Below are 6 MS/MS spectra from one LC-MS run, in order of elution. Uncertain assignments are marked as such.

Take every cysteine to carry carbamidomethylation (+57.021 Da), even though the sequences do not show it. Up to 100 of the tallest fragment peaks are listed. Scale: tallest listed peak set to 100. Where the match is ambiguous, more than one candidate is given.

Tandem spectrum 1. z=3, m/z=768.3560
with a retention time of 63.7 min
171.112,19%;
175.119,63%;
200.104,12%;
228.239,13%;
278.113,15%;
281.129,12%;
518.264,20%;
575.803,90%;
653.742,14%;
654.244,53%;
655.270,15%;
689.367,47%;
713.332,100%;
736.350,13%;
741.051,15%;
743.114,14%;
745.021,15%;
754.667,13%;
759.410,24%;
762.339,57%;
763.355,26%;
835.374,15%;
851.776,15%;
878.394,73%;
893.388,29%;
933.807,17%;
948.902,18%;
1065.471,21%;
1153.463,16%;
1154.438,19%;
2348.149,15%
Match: YNISREDCDRYALQ(+0.98)SQQR [0.35]
Fragment matches:
ion	m/z
y1	175.12
b2	278.11
y4	518.26
y9^2+	575.80
y11^2+	713.33
precursor-H2O^3+	762.34
y13^2+	835.37
b7	878.39
b14^2+	893.39
b9	1153.46

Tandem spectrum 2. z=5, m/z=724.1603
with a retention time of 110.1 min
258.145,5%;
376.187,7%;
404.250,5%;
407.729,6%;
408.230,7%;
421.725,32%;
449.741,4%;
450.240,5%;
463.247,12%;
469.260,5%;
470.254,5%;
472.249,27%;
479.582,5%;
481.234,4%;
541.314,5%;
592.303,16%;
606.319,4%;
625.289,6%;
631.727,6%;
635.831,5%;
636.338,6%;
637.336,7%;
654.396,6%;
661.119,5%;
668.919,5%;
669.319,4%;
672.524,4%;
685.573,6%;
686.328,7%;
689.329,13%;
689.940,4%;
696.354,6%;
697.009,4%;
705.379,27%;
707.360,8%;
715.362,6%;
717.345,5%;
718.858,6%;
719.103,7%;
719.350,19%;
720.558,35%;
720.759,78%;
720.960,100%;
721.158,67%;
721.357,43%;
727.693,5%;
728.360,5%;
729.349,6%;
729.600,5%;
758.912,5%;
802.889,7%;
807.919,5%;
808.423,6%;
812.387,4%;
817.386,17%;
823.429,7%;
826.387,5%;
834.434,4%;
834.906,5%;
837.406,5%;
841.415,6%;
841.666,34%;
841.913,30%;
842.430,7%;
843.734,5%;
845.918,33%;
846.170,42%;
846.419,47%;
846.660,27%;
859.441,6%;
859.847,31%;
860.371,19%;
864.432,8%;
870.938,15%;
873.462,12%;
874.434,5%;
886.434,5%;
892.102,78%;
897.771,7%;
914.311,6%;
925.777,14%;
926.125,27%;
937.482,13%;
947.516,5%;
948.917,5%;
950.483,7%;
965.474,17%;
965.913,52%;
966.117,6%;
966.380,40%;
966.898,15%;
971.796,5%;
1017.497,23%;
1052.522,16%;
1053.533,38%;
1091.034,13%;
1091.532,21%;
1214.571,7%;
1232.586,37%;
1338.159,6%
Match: HVHAFIHTPTGTHFCEVEQMRN(-17.03)GPPVIHSGIK [0.30]; HVHAFIHTPTGTHFCEVEQ(-17.03)MRNGPPVIHSGIK [0.05]
Fragment matches under the best match:
ion	m/z
internal-SGI	258.15
y4	404.25
b7^2+	421.73
b8-H2O^2+	463.25
b8^2+	472.25
b13^3+	479.58
y5	541.31
b5	592.30
y6	654.40
b6	705.38
b13^2+	718.86
precursor-H2O^5+	720.56
precursor-NH3^5+	720.76
precursor-NH3^5+ isotope	720.96
precursor-NH3^5+ 2nd isotope	721.16
precursor-NH3^5+ 3rd isotope	721.36
y19^3+	727.69
y14^2+	758.91
y15^2+	823.43
b7	842.43
y24^3+	892.10
y25^3+	925.78
y17^2+	937.48
y18^2+	1017.50
y19^2+	1091.03
y19^2+ isotope	1091.53

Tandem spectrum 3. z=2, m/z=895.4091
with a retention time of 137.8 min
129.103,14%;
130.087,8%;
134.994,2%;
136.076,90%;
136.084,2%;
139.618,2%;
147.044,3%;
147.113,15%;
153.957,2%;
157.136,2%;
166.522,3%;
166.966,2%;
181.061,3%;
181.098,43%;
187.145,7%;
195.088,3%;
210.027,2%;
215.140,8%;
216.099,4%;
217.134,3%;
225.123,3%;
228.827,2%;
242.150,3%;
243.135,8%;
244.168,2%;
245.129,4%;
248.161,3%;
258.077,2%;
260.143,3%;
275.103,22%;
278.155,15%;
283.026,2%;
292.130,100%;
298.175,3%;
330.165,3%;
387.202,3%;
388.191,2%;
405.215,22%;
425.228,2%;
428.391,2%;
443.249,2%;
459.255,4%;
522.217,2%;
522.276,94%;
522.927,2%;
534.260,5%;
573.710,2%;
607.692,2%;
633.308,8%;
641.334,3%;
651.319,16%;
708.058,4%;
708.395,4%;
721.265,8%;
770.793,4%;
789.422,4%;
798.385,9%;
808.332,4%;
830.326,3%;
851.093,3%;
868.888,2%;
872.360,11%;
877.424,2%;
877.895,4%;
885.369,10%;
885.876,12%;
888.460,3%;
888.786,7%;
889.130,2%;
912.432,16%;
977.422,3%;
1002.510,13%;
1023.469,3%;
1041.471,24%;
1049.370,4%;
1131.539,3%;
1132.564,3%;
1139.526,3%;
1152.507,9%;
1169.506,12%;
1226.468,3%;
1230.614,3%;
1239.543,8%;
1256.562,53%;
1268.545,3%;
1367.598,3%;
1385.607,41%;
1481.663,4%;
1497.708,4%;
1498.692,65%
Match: YQLQ(+0.98)SQENFEPFMK [0.99]
Fragment matches:
ion	m/z
y1-H2O	129.10
y1-NH3	130.09
imm(Y)	136.08
y1	147.11
internal-LQ(+0.98)-CO	215.14
internal-SQ	216.10
internal-PF-CO	217.13
internal-QL	242.15
internal-LQ(+0.98)	243.14
internal-PF	245.13
y2-H2O	260.14
b2-NH3	275.10
y2	278.16
b2	292.13
internal-LQ(+0.98)S	330.17
b3-H2O	387.20
b3-NH3	388.19
b3	405.22
y4	522.28
b4	534.26
y5-H2O	633.31
y5	651.32
y6	798.39
y7	912.43
y8-H2O	1023.47
y8	1041.47
y9-NH3	1152.51
y10-NH3	1239.54
y10	1256.56
b10	1268.55
y11-H2O	1367.60
y11	1385.61
y12-NH3	1481.66
y12	1498.69

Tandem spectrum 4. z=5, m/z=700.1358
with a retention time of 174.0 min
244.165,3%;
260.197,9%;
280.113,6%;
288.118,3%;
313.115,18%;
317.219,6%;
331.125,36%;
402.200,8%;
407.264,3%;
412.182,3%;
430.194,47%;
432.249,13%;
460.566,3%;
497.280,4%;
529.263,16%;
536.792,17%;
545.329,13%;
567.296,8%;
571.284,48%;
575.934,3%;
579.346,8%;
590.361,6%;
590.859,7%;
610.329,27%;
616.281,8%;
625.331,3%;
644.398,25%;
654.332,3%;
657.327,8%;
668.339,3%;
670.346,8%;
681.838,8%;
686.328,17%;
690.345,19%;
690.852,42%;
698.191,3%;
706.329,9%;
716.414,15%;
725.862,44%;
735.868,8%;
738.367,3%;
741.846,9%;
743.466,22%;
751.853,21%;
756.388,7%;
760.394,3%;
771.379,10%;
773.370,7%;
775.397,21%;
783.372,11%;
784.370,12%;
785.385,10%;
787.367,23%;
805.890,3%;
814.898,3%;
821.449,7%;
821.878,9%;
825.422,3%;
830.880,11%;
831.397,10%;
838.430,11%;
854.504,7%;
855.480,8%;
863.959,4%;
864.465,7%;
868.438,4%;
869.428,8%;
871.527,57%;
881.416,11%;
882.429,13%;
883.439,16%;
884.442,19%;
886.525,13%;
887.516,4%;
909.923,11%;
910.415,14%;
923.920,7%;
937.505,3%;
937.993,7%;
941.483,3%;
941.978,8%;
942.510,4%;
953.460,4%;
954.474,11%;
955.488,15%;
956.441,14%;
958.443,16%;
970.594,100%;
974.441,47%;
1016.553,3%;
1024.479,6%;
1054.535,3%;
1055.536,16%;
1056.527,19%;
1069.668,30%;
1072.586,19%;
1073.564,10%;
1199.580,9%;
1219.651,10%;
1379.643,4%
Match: LRDADPILRCEM(+31.99)ASTGEVACFGEGIHTAFLK [0.85]
Fragment matches:
ion	m/z
y2	260.20
internal-TGE	288.12
y3	407.26
y12^3+	460.57
y10^2+	536.79
b5	571.28
y5	579.35
y11^2+	610.33
b6	668.34
b11^2+	670.35
y12-NH3^2+	681.84
y12^2+	690.35
y6	716.41
y13^2+	725.86
b12^2+	751.85
y14^2+	775.40
b13^2+	787.37
b14-H2O^2+	821.88
b14^2+	830.88
y15-NH3^2+	831.40
y16^2+	868.44
b15^2+	881.42
y8	886.53
b16^2+	909.92
y18-H2O^2+	953.46
b17^2+	974.44
y10-NH3	1055.54
y10	1072.59
y11	1219.65

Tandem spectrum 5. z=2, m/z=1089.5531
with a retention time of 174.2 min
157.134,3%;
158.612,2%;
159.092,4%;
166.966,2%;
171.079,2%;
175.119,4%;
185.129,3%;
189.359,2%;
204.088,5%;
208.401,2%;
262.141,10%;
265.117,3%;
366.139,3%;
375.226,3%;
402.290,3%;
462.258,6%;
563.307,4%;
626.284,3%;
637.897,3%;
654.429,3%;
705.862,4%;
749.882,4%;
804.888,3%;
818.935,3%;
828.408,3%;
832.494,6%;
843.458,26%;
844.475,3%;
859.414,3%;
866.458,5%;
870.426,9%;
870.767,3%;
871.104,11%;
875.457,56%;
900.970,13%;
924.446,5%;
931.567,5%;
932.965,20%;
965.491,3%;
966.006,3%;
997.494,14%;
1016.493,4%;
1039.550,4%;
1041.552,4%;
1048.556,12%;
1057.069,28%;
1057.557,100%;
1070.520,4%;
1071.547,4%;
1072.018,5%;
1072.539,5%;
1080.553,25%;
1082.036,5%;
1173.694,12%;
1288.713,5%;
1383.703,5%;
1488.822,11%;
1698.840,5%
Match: ALEN(+0.98)NM(+15.99)SLDEIVRLTSIDK [0.98]
Fragment matches:
ion	m/z
a2	157.13
b2	185.13
y2	262.14
y3	375.23
y4	462.26
y5	563.31
b6-CH4SO	626.28
y7	832.49
y15-CH4SO^2+	843.46
y15-H2O^2+	866.46
y15^2+	875.46
y16-CH4SO^2+	900.97
y16-NH3^2+	924.45
y8	931.57
y16^2+	932.97
y17-CH4SO^2+	965.49
y17^2+	997.49
b18^2+	1016.49
precursor-CH4SO^2+	1057.56
precursor-H2O^2+	1080.55
y10	1173.69
y11	1288.71
y13	1488.82
b15-H2O	1698.84

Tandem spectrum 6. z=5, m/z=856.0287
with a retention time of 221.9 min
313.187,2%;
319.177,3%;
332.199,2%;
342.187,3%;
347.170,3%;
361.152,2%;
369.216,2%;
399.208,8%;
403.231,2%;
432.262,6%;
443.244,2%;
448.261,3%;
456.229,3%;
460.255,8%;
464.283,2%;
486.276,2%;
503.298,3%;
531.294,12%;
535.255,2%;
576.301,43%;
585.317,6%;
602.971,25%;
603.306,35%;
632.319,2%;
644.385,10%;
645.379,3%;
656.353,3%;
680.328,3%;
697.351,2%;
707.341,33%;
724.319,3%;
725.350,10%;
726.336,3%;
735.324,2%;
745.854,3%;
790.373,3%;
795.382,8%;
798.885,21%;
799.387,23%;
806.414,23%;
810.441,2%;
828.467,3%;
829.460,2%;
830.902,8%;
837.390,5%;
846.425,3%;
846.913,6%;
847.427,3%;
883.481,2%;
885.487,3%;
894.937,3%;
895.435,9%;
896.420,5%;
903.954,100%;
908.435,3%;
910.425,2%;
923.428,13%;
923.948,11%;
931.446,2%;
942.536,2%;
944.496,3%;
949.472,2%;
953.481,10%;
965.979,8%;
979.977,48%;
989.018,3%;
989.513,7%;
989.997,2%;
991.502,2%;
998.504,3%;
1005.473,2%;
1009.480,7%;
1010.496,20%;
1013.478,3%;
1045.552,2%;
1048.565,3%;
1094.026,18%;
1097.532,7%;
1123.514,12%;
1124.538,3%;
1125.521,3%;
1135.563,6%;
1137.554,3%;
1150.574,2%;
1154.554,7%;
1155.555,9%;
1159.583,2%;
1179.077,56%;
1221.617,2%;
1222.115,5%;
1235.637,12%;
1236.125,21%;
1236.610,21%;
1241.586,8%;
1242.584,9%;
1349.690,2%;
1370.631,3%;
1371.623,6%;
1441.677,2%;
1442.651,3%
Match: AFVTHGGAN(+0.98)GVYEAIYHGIPMIGIPLFGEQHDNIAHMVAK [0.65]
Fragment matches:
ion	m/z
internal-IPM	342.19
internal-GIPM	399.21
y4	448.26
y5	585.32
y16^3+	602.97
y16^3+ isotope	603.31
y11^2+	632.32
y6	656.35
y13^2+	725.35
y14-NH3^2+	790.37
y14^2+	798.89
y14^2+ isotope	799.39
y15-H2O^2+	846.43
y15-NH3^2+	846.91
y8	883.48
b17^2+	894.94
y16-NH3^2+	895.44
y16^2+	903.95
b18^2+	923.43
b19^2+	979.98
y18^2+	989.02
y18^2+ isotope	989.51
y27^3+	991.50
y9	998.50
y19^2+	1045.55
b21^2+	1094.03
y10	1135.56
b22^2+	1150.57
y21^2+	1159.58
b23^2+	1179.08
b24^2+	1235.64
y23-NH3^2+	1236.13

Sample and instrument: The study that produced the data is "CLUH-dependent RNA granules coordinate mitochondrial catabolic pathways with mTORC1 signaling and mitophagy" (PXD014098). Source species: Mus musculus. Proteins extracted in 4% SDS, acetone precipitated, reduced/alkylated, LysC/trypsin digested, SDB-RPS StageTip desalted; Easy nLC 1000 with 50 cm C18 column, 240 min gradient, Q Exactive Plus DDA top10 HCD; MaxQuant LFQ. Recorded for this sample: material: primary hepatocytes; genotype: liver-specific Cluh knockout. The proteins were cleaved with trypsin. MS2 fragmentation method: HCD.